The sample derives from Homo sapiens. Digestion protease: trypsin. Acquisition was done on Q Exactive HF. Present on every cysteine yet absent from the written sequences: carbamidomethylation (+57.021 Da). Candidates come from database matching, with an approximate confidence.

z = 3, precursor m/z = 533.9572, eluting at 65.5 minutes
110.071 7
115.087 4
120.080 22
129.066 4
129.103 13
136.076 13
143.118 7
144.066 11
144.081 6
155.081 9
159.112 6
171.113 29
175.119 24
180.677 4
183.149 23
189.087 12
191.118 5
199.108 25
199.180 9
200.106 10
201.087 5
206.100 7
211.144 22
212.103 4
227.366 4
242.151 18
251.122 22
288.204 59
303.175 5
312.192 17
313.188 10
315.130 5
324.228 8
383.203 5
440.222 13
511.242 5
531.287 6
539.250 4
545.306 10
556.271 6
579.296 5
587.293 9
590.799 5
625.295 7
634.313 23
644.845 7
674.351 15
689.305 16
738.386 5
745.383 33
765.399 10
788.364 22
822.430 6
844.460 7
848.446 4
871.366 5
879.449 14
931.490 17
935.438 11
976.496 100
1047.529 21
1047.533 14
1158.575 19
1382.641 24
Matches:
#1 TPLLQAPGGPHQDLR 0.99
Error: -1.9 ppm | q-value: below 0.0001 | Protein match: V-type proton ATPase 116 kDa subunit a 3 (TCIRG1, Q13488) | Observed mass: 1598.850 Da
Fragment ions:
  976.496 y9+
  288.204 y2+
  171.113 a2+
  199.108 b2+
  175.119 y1+
  183.149 internal PL-CO
  211.144 internal PL
  1158.575 y11-NH3+
  242.151 internal LQ
  312.192 b3+
  879.449 y8+
  1047.533 y10+
  440.222 y8++
  313.188 internal LQA
  765.399 y6+
  155.081 internal PG
  324.228 internal PLL
  110.071 imm(H)
  644.845 y12++
  822.430 y7+
  531.287 y4+
  579.296 y11-H2O++
  383.203 y6++
  212.103 internal PGG